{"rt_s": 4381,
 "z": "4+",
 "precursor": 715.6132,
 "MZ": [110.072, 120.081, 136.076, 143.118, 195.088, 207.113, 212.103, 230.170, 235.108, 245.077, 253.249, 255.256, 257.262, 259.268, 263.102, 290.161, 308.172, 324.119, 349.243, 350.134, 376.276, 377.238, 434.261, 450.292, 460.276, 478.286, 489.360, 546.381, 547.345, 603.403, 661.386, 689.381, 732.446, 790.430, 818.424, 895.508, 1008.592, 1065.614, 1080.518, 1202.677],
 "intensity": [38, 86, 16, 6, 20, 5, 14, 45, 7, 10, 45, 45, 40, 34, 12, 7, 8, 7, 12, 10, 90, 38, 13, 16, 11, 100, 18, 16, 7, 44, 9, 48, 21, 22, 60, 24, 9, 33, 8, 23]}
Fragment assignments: 376.276 (y1), 489.360 (y2), 546.381 (y3), 603.403 (y4), 732.446 (y5), 895.508 (y6), 1008.592 (y7), 1065.614 (y8), 1202.677 (y9), 377.238 (b1), 478.286 (b2), 689.381 (b4), 818.424 (b5), 1080.518 (b7), 460.276 (b2-H2O), 349.243 (a1), 450.292 (a2), 547.345 (a3), 661.386 (a4), 790.430 (a5), 195.088 (int HG), 207.113 (int SF-CO), 212.103 (int PN), 235.108 (int SF), 245.077 (int DE), 263.102 (int FD), 308.172 (int HGL), 350.134 (int FDS), 110.072 (H immonium), 120.081 (F immonium), 136.076 (Y immonium), 230.170 (cleaved tag)
Assignment: (tmt)-FTPNEFDSFDEVHGLYEGGIK(tmt)
Probability: 99%
Monoisotopic mass: 2858.4169 Da
Matched intensity: 82%
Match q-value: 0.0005
Neutral mass: 2858.424 Da
Specificity: one end was not made by the enzyme
Residues whose order the peaks leave open: P3-N4, F6-D7, S8-V12

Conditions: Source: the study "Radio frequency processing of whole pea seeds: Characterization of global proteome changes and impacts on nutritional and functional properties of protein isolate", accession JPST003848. Species of origin: Lathyrus oleraceus subsp. oleraceus. The sample: material: seed protein isolate. Digestion protease: trypsin. Run on Q Exactive.